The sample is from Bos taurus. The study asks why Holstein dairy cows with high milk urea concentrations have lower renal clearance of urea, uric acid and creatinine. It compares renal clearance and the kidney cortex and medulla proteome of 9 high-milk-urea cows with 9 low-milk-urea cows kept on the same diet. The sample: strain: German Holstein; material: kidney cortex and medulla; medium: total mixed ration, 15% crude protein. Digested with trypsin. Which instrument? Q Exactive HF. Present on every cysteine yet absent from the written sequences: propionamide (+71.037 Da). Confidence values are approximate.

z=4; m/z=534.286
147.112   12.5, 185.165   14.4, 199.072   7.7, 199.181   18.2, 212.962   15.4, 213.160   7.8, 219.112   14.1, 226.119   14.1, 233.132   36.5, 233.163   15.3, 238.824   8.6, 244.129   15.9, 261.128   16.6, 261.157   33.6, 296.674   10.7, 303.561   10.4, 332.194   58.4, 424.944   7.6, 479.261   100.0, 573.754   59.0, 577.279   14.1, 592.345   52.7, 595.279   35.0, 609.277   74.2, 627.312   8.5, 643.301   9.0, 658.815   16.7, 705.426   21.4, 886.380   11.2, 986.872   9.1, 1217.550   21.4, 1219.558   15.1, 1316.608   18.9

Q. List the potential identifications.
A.
1) M[+15.9949]LQEDELRDAVLLLFANK | 99%

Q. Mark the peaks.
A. y1 = 147.112; internal VL-CO = 185.165; internal VL = 213.160; internal FA = 219.112; a2 = 233.132; y2-NH3 = 244.129; b2 = 261.128; y2 = 261.157; y5^2 = 296.674; y3 = 332.194; y4 = 479.261; b9^2 = 573.754; y5 = 592.345; b10^2 = 609.277; b11^2 = 658.815; y6 = 705.426; b10 = 1217.550; b11 = 1316.608

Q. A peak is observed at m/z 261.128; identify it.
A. Peak m/z 261.128 -> b2: the first 2 residues (ML), charge 1+.

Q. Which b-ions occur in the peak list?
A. b2, b9, b10 and b11.

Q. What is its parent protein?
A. ADP-ribosylation factor 4 (ARF4, Q3SZF2), residues 110 to 127.

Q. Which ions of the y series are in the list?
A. y1, y2, y3, y4, y5 and y6.